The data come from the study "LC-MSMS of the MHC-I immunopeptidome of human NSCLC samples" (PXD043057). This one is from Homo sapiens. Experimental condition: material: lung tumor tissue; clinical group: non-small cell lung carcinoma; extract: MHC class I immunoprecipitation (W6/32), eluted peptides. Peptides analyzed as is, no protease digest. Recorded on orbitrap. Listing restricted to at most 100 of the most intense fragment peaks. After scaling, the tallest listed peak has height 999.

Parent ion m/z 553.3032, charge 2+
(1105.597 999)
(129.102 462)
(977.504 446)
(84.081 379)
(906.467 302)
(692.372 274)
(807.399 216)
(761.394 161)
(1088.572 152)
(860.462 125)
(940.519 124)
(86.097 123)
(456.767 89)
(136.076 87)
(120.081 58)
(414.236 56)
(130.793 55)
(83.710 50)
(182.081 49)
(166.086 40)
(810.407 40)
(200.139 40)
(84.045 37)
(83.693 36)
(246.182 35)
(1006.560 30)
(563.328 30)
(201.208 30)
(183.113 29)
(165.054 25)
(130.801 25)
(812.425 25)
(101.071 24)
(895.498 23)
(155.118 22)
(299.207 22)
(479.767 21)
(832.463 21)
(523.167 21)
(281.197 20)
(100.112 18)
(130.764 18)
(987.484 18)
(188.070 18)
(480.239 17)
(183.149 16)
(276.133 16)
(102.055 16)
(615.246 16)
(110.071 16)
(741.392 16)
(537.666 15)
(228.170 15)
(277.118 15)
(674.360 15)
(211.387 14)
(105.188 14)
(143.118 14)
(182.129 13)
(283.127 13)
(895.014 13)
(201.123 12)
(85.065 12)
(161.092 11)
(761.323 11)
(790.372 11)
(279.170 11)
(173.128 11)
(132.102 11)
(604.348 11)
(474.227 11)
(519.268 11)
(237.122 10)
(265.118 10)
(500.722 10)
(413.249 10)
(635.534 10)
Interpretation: KAVDERQLF (99%)
Elemental formula: C49H80N14O15
Explained intensity: 63%
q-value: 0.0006
Observed mass: 1104.592 Da
Fragment ions: prec at 1105.597 | y8 at 977.504 | imm. K-NH3 at 84.081 | y7 at 906.467 | y5 at 692.372 | y6 at 807.399 | b8 at 940.519 | imm. L/I at 86.097 | imm. F at 120.081 | b4 at 414.236 | y1 at 166.086 | b7-NH3 at 810.407 | b2 at 200.139 | imm. E-H2O at 84.045 | y4 at 563.328 | b2-NH3 at 183.113 | imm. Q at 101.071 | b3 at 299.207 | b3-H2O at 281.197 | imm. E at 102.055 | y5-H2O at 674.360 | b2-H2O at 182.129 | y6-NH3 at 790.372 | y2 at 279.170